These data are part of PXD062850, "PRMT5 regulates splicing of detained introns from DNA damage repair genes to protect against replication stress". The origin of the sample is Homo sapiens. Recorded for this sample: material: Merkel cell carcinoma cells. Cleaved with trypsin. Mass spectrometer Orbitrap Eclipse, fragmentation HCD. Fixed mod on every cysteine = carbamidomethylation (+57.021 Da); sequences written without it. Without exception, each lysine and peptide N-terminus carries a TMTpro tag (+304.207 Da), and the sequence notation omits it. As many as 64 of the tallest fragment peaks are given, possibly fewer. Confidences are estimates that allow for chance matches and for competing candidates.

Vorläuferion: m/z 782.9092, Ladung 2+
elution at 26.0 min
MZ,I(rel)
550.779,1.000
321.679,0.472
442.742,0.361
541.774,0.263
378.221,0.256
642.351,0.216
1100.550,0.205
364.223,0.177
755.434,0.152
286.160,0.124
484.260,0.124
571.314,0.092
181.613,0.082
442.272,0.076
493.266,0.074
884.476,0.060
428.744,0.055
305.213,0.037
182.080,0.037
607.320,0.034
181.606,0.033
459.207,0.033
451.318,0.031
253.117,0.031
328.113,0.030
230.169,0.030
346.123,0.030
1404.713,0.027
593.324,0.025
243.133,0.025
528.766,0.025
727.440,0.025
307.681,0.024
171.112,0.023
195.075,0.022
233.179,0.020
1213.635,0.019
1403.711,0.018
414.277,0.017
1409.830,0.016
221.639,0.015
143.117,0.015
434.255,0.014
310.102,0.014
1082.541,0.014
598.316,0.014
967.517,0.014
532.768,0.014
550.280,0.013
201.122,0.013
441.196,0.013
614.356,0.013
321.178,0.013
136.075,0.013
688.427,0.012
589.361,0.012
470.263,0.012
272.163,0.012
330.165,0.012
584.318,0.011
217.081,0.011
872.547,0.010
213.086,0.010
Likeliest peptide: HEAIETDIVAY (0.99)
Modified residues: only the fixed ones
Calculated monoisotopic mass: 1563.8105 Da
Precursor mass error: -4.3 ppm
Share of listed intensity explained: 65%
Cleavages seen: 10 of 10
Organism: Homo sapiens
Termini: one end was not made by the enzyme
Residues whose order the peaks leave open: none
Ions assigned:
y1	182.08
y2	253.12
b1	442.27
b2	571.31
b3	642.35
b4	755.43
b5	884.48
b5²⁺	442.74
b6²⁺	493.27
b7	1100.55
b7²⁺	550.78
b8	1213.64
b8²⁺	607.32
b6-H2O	967.52
b6-H2O²⁺	484.26
b7-H2O	1082.54
b7-H2O²⁺	541.77
b8-H2O²⁺	598.32
a1	414.28
a3	614.36
a4	727.44
int. VA-CO	143.12
int. VA	171.11
int. TD	217.08
int. IE	243.13
int. ETD-H2O	328.11
int. TDI	330.17
int. ETD	346.12
int. IETD	459.21
immonium Y	136.08
cleaved tag	305.21